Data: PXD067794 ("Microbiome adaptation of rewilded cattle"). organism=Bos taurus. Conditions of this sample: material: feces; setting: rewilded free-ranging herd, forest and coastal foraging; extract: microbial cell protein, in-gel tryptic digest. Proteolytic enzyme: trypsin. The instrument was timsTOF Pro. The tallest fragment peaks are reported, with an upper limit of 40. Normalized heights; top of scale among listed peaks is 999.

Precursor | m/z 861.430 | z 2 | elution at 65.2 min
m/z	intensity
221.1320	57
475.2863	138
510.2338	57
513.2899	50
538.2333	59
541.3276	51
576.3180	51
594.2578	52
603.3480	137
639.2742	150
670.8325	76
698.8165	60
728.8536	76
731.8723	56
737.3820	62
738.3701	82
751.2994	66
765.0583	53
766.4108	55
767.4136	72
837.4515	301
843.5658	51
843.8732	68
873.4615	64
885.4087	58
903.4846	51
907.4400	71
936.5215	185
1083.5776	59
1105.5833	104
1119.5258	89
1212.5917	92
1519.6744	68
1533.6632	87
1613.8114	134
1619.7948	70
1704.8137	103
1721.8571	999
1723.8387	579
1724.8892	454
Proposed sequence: TFFNEFVAYQQLSK
Assignment confidence: very high
Modifications: none
Chemical formula: C82H116N18O23
Bonds covered: 8 of 13
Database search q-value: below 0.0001
Species: Bos taurus
Neutral mass: 1720.845 Da
Fragment annotation: 221.1320 (a2); 475.2863 (y4); 510.2338 (b4); 538.2333 (internal FFNE); 603.3480 (y5); 639.2742 (b5); 728.8536 (y12-NH3 2+); 737.3820 (y12 2+); 766.4108 (y6); 837.4515 (y7); 885.4087 (b7); 936.5215 (y8); 1083.5776 (y9); 1119.5258 (b9); 1721.8571 (parent)